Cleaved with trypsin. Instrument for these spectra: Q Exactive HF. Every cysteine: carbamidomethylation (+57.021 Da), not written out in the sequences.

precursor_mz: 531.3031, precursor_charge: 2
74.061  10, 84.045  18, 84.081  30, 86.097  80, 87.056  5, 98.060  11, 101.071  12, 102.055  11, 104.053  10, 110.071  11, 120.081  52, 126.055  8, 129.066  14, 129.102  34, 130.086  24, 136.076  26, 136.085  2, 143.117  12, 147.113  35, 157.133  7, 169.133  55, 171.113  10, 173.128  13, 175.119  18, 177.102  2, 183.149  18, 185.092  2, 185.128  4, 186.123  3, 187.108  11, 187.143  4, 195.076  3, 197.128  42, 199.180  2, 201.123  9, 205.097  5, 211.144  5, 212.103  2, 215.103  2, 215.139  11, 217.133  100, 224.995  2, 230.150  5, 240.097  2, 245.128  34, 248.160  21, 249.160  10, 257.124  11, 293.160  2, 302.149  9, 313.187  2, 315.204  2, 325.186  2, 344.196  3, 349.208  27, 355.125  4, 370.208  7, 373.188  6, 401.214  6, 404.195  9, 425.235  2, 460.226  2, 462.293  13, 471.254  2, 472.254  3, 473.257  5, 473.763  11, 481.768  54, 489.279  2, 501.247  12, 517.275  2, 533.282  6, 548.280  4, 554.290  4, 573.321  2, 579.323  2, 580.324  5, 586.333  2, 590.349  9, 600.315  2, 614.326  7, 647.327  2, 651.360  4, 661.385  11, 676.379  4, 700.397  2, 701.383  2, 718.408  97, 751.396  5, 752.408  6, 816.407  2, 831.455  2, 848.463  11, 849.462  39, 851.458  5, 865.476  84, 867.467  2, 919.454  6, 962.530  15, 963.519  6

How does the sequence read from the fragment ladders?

The 2+ precursor at m/z 531.3031 corresponds to a neutral mass of 1060.592 Da.

The y ions, taken from the C-terminus, build up from water plus a proton (19.018):
y1 147.113: +128.095 = K
y2 248.160: +101.047 = T
y3 349.208: +101.048 = T
y4 462.293: +113.085 = L/I
y5 590.349: +128.056 = Q
y6 661.385: +71.036 = A
y7 718.408: +57.023 = G
y8 865.476: +147.068 = F
y9 962.530: +97.054 = P
Gap from the last y ion to MH+: 99.07 = V

Here is the b series, read from the N-terminus and starting from a proton (1.007):
b2 197.128: +196.121 = a gap consistent with P + V
b3 344.196: +147.068 = F
b4 401.214: +57.018 = G
b5 472.254: +71.040 = A
b6 600.315: +128.061 = Q

Answer: the peptide is VPFGAQITTK, with calculated mass 1060.592 Da. Telling L from I takes more than these masses.

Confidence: 99%
Labelled peaks:
74.06: imm. T
84.05: imm. Q-NH3
84.08: imm. K-NH3
86.10: imm. L/I
101.07: imm. Q
120.08: imm. F
129.07: int(GA)
129.10: y1-H2O
130.09: y1-NH3
147.11: y1
169.13: a2
177.10: int(FG-CO)
187.14: int(IT-CO)
197.13: b2
205.10: int(FG)
215.14: int(IT)
217.13: int(PF-CO)
230.15: y2-H2O
245.13: int(PF)
248.16: y2
257.12: int(GAQ)
302.15: int(PFG)
313.19: int(AQI)
344.20: b3
349.21: y3
370.21: int(GAQI)
373.19: int(PFGA)
401.21: b4
404.20: int(FGAQ)
462.29: y4
472.25: b5
473.26: y9-NH3(2+)
481.77: y9(2+)
501.25: int(PFGAQ)
573.32: y5-NH3
590.35: y5
600.32: b6
614.33: int(PFGAQI)
661.39: y6
700.40: y7-H2O
701.38: y7-NH3
718.41: y7
865.48: y8
962.53: y9